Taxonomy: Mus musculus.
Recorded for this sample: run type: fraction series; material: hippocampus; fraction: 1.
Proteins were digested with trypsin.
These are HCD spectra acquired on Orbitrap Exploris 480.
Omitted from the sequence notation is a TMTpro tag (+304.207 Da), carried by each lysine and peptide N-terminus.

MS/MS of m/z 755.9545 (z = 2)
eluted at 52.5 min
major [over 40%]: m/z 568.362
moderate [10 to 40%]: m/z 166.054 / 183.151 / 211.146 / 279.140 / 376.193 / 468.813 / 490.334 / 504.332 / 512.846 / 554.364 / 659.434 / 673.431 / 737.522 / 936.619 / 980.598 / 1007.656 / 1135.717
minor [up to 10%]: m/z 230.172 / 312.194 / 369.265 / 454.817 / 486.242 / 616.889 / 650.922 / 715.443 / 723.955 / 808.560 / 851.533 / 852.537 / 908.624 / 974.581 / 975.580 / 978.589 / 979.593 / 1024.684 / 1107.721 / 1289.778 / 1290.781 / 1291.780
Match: KAQAQPIM(ox)
Assignment confidence: 0.99
Modified residues: oxidation on M8
Elemental formula: C54[13C]14H117N13[15N]4O18S
Monoisotopic mass: 1509.8834 Da
Mass error: +7.3 ppm
Backbone bonds with an ion: 7 of 7
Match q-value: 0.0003
From protein: ATP synthase peripheral stalk subunit b, mitochondrial (Atp5pb, Q9CQQ7)
Residues: 249-256
Protein's organism: Mus musculus
Fragment matches:
mz,ion
166.054,y1+
183.151,int PI-CO
211.146,int PI
279.140,y2+
312.194,y3-CH4SO+
376.193,y3+
486.242,y4-H2O+
504.332,b4++
568.362,b5++
616.889,b6++
673.431,b7++
723.955,precursor-CH4SO++
737.522,b1+
808.560,b2+
908.624,a3+
936.619,b3+
1007.656,b4+
1107.721,a5+
1135.717,b5+